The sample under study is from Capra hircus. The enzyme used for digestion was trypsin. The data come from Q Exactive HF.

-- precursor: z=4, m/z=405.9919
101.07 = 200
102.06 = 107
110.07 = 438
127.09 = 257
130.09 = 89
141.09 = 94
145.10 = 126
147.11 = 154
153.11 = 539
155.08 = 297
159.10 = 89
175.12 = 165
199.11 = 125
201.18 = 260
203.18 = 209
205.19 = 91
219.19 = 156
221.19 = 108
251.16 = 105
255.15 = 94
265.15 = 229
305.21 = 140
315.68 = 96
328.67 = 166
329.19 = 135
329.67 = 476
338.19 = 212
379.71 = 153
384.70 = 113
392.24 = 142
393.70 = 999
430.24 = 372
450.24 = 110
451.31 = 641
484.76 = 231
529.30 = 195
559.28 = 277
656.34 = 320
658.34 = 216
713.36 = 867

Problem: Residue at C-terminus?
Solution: K (lysine).

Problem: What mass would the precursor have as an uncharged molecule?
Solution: Applying (m/z − 1.00728) × 4 yields 1619.938 Da.

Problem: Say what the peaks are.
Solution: Imm-Q 101.07; Imm-E 102.06; Imm-H 110.07; b2^2 265.15; cleaved tag 305.21; b3^2 329.67; b4-18^2 384.70; b1 392.24; b4^2 393.70; b5^2 450.24; y1 451.31; b6-18^2 484.76; b2 529.30; b3 658.34

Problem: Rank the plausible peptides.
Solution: (+304.21)-SHEQLSALK(+304.21)
Assignment confidence: 99%
Lower-ranked matches: none